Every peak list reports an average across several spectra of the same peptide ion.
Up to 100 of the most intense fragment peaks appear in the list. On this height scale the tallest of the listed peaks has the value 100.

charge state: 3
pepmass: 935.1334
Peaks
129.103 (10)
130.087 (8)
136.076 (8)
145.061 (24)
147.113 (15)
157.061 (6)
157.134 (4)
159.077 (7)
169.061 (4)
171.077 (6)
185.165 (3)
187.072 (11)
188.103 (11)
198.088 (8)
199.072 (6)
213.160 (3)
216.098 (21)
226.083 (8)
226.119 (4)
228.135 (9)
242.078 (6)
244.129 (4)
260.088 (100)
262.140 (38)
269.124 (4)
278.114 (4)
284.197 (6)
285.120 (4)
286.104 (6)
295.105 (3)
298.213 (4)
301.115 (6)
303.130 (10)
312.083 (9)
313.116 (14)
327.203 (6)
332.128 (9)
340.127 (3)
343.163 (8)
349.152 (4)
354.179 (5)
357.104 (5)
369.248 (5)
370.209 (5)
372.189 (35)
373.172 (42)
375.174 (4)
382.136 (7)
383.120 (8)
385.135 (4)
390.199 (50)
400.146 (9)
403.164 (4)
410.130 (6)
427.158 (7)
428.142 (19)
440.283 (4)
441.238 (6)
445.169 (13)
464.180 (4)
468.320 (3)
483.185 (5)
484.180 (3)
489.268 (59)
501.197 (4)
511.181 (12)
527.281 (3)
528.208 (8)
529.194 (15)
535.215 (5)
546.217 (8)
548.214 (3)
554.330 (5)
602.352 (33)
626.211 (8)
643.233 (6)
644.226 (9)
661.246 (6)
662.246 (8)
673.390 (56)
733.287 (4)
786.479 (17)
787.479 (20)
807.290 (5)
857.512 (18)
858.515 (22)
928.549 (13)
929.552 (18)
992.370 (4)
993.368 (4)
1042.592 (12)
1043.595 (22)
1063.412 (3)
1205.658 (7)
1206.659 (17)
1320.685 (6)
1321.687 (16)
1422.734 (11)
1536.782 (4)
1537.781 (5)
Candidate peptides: {"AGTANAGAPVKSGDANTDYNAAIALVQDK": "90%"}
Monoisotopic mass: 2802.3784 Da
Share of listed intensity explained: 51%
Bonds covered: 12 of 28
Assigned peaks:
- y1, 147.113
- y2, 262.140
- y3, 390.199
- y4, 489.268
- y5, 602.352
- y6, 673.390
- y7, 786.479
- y8, 857.512
- y9, 928.549
- y10, 1042.592
- y11, 1205.658
- y12, 1320.685
- y1-H2O, 129.103
- y1-NH3, 130.087
- y2-H2O, 244.129
- y3-H2O, 372.189
- y3-NH3, 373.172
- int. GAP, 226.119
- int. SGD-H2O, 242.078
- int. SGD, 260.088
- int. ALV, 284.197
- int. IAL, 298.213
- int. DAN, 301.115
- int. AAIA, 327.203
- int. VQD, 343.163
- int. YNA, 349.152
- int. AIAL, 369.248
- int. NAAI, 370.209
- int. DYNA, 464.180
- Y immonium, 136.076

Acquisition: Sample source (organism): Escherichia coli. The fragments were produced by HCD.